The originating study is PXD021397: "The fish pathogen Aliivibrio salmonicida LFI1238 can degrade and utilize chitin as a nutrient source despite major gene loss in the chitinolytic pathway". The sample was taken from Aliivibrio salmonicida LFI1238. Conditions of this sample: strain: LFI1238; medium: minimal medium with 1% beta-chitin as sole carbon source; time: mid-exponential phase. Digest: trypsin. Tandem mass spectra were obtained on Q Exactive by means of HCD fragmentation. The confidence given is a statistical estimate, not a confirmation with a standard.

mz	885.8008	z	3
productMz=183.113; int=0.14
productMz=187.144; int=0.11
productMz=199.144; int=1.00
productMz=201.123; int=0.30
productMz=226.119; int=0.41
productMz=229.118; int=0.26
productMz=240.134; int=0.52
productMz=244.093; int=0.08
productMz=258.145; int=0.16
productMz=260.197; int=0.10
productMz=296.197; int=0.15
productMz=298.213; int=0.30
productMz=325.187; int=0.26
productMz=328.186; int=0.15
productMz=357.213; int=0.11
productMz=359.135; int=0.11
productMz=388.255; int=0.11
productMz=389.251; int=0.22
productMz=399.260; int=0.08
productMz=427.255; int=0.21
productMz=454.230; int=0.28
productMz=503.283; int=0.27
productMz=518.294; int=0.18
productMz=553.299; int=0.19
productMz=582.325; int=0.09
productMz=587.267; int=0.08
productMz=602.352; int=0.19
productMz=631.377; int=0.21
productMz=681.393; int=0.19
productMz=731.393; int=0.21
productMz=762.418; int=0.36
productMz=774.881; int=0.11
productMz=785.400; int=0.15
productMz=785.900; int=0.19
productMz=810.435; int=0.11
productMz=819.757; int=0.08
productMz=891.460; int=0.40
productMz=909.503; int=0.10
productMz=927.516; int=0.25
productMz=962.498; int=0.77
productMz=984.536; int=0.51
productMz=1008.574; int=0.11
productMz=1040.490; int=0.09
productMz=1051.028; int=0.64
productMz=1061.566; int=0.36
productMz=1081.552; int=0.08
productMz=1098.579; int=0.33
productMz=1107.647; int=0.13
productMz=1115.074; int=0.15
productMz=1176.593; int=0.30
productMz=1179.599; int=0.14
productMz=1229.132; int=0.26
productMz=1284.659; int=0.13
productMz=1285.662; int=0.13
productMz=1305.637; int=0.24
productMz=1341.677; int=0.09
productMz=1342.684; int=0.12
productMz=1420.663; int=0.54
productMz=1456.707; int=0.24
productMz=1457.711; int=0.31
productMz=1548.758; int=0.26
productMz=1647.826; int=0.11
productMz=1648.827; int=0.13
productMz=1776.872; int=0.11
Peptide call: VVVEKPQVEVKDEDVAEMLETLR (99%)
Modified residues: none | Formula: C115H195N29O40S | Precursor mass error: -1.2 ppm | Backbone bonds with an ion: 17 of 22 | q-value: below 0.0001 | Residues the ladder does not order: P6-V8, T21-R23
Peak identities:
mz,ion
389.25,y3
518.29,y4
631.38,y5
762.42,y6
891.46,y7
962.50,y8
1061.57,y9
1176.59,y10
1305.64,y11
1420.66,y12
1548.76,y13
774.88,y13^2
1647.83,y14
1776.87,y15
1051.03,y18^2
1115.07,y19^2
1179.60,y20^2
1229.13,y21^2
819.76,y21^3
199.14,b2
298.21,b3
427.26,b4
1008.57,b9
1107.65,b10
399.26,a4
201.12,internal-VE-28
226.12,internal-PQ
229.12,internal-VE
240.13,internal-EK-18
258.15,internal-EK
325.19,internal-PQV
328.19,internal-VVE
357.21,internal-VEK
454.23,internal-PQVE
553.30,internal-PQVEV
681.39,internal-PQVEVK
1648.83,y14 13C